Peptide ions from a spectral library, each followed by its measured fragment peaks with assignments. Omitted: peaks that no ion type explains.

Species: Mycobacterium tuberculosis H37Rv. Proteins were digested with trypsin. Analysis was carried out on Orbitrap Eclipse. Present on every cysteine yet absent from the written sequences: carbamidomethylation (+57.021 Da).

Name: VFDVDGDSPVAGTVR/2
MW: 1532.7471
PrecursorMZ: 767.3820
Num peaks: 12
120.081 41 immonium F
175.119 54 y1
219.149 53 a2
247.144 17 b2
362.173 58 b3
503.296 20 y5
699.413 39 y7
786.449 100 y8
958.499 44 y10
1073.523 69 y11
1172.593 20 y12
1287.622 24 y13
ID confidence: high

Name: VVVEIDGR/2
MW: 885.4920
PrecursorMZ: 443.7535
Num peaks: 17
158.092 8 y1-NH3
171.149 82 a2
175.119 14 y1
199.144 31 b2
201.123 13 int. VE-CO
211.107 6 int. VE-H2O
215.114 5 y2-NH3
229.118 17 int. VE
232.140 68 y2
328.187 3 int. VVE
330.141 7 y3-NH3
347.168 10 y3
460.252 29 y4
571.284 8 y5-H2O
589.294 48 y5
688.361 100 y6
787.430 13 y7
ID confidence: high

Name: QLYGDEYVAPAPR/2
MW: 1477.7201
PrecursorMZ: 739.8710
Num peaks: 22
136.076 73 immonium Y
175.119 17 y1
214.155 75 a2
224.139 37 b2-H2O
242.150 26 b2
255.146 36 y2-NH3
272.172 19 y2
336.120 36 int. YGD
388.191 14 b3-NH3
423.237 14 y4-NH3
440.263 63 y4
465.165 16 int. YGDE
511.300 83 y5
610.368 43 y6
730.863 22 parent-H2O++
731.365 32 parent-H2O++ isotope
773.432 52 y7
902.475 52 y8
1017.504 21 y9
1074.523 70 y10
1237.587 93 y11
1238.590 100 y11 isotope
ID confidence: high

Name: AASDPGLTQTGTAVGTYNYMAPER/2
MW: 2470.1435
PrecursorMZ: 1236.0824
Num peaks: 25
115.087 14 a2
155.081 46 int. PG
171.111 12 int. GL
175.119 57 y1
212.103 15 b3-H2O
213.087 15 int. DP
230.113 22 b3
268.166 56 int. PGL
270.110 11 int. DPG
369.214 19 int. PGLT
384.189 35 y3-NH3
401.215 58 y3
472.251 58 y4
481.210 12 b6-H2O
499.218 10 b6
603.291 24 y5
612.298 14 b7
713.344 10 b8
766.364 15 y6
880.399 24 y7
1043.471 24 y8
1201.533 100 y10
1300.599 53 y11
1371.637 33 y12
1472.687 12 y13
ID confidence: high